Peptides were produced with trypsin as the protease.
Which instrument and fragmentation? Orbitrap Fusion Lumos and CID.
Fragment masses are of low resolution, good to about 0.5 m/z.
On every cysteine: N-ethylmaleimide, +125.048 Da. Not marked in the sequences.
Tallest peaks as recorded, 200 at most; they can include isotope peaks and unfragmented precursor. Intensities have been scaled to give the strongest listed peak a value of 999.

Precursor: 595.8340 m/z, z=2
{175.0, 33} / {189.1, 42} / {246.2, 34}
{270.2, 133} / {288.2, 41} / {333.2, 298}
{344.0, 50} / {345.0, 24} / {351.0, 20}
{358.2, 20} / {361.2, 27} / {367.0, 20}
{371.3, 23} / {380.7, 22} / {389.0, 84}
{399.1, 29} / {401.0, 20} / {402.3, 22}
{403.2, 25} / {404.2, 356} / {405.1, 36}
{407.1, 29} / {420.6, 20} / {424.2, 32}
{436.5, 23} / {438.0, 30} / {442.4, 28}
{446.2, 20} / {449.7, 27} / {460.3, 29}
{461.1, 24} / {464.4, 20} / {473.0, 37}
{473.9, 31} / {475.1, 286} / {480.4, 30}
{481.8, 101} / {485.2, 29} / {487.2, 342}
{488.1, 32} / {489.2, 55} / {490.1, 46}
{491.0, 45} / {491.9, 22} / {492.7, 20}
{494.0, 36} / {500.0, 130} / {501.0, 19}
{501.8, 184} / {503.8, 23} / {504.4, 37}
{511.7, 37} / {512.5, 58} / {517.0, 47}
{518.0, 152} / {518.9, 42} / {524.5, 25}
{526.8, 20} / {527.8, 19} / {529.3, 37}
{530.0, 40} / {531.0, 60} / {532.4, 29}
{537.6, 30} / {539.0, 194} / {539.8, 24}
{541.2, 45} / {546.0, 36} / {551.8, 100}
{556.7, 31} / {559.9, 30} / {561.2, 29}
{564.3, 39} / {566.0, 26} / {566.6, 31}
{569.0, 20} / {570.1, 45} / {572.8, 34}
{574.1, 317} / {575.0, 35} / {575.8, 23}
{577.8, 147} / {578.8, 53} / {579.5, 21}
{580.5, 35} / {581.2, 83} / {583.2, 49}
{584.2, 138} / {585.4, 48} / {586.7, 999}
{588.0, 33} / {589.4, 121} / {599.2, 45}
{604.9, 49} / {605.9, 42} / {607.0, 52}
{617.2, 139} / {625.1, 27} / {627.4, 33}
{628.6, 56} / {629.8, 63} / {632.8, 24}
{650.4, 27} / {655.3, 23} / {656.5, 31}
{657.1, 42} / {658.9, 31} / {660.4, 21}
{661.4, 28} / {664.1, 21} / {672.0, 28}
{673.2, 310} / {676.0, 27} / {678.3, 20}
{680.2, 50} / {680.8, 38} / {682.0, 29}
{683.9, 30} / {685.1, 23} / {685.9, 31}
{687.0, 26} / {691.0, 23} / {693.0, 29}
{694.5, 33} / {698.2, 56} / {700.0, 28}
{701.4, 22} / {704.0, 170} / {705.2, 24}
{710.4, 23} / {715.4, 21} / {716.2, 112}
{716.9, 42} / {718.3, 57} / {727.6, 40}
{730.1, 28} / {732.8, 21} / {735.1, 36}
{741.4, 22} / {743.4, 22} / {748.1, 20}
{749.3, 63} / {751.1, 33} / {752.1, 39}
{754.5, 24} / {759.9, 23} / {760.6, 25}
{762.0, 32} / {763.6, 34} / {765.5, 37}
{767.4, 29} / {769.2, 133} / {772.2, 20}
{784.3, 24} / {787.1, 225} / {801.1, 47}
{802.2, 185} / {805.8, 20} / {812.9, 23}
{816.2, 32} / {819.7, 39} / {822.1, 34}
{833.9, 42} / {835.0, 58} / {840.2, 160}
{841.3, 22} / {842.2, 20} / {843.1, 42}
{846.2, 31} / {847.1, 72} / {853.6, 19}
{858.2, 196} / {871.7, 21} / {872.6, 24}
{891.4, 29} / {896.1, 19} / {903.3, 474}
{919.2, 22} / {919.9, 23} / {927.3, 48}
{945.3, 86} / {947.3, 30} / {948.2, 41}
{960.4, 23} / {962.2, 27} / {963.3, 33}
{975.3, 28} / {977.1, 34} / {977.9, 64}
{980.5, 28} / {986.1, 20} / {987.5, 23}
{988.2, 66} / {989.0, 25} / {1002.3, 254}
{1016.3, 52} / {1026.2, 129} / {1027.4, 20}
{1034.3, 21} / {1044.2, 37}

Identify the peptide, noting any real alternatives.
STVTEVVAASVK
P(correct): 99%

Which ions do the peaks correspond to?
333.2	y3 +SVK
404.2	y4 +A
475.1	y5 +A
574.1	y6 +V
673.2	y7 +V
802.2	y8 +E
903.3	y9 +T
1002.3	y10 +V
501.8	y10²⁺
389.0	b4
518.0	b5 +E
617.2	b6 +V
716.2	b7 +V
787.1	b8 +A
858.2	b9 +A
945.3	b10 +S
500.0	b5-H2O
769.2	b8-H2O
840.2	b9-H2O
1026.2	b11-H2O
586.7	parent-H2O²⁺
405.1	y4 M+1
501.0	b5-H2O M+1
518.9	b5 M+1
575.0	y6 M+1
841.3	b9-H2O M+1
1027.4	b11-H2O M+1

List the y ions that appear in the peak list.
y3, y4, y5, y6, y7, y8, y9 and y10.

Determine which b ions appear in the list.
b4, b5, b6, b7, b8, b9 and b10.

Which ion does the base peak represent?
m/z 586.7, ion parent-H2O²⁺, the whole peptide after loss of water.